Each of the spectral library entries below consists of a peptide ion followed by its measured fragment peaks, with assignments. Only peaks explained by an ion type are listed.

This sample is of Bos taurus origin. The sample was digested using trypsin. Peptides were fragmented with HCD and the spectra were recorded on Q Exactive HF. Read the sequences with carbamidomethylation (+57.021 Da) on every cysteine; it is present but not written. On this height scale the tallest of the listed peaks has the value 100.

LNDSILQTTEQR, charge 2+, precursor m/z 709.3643
- 175.119 = 36 [y1]
- 228.134 = 35 [b2]
- 303.179 = 26 [y2]
- 343.163 = 20 [b3]
- 412.183 = 51 [b4-H2O]
- 430.193 = 35 [b4]
- 533.262 = 21 [y4]
- 634.313 = 70 [y5]
- 745.349 = 20 [y6-NH3]
- 762.372 = 100 [y6]
- 1075.574 = 48 [y9]
- 1190.600 = 74 [y10]
ID confidence: very high

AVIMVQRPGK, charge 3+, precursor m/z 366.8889
- 129.103 = 100 [y1-H2O]
- 130.086 = 31 [y1-NH3]
- 143.118 = 58 [a2]
- 147.113 = 76 [y1]
- 204.134 = 48 [y2]
- 585.346 = 41 [y5]
- 684.419 = 73 [y6]
- 815.461 = 54 [y7]
ID confidence: very high

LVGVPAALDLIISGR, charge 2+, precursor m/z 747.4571
- 169.097 = 6 [int PA]
- 175.119 = 6 [y1]
- 185.165 = 22 [a2]
- 213.160 = 25 [b2]
- 240.135 = 6 [int PAA]
- 270.182 = 38 [b3]
- 369.252 = 3 [b4]
- 432.259 = 3 [y4]
- 468.244 = 3 [int PAALD]
- 545.336 = 4 [y5]
- 563.336 = 8 [y11 2+]
- 581.325 = 2 [int PAALDL]
- 658.424 = 9 [y6]
- 773.449 = 7 [y7]
- 886.542 = 4 [y8]
- 957.582 = 8 [y9]
- 1028.608 = 7 [y10]
- 1125.660 = 100 [y11]
- 1281.749 = 11 [y13]
ID confidence: very high

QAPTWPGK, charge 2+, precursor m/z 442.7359
- 129.103 = 18 [y1-H2O]
- 147.113 = 24 [y1]
- 159.092 = 40 [W immonium]
- 172.108 = 31 [a2]
- 182.093 = 21 [b2-H2O]
- 200.103 = 14 [b2]
- 204.134 = 20 [y2]
- 301.187 = 100 [y3]
- 343.188 = 26 [y6 2+]
- 433.729 = 10 [prec-H2O 2+]
- 487.267 = 21 [y4]
- 588.312 = 10 [y5]
- 685.365 = 33 [y6]
ID confidence: very high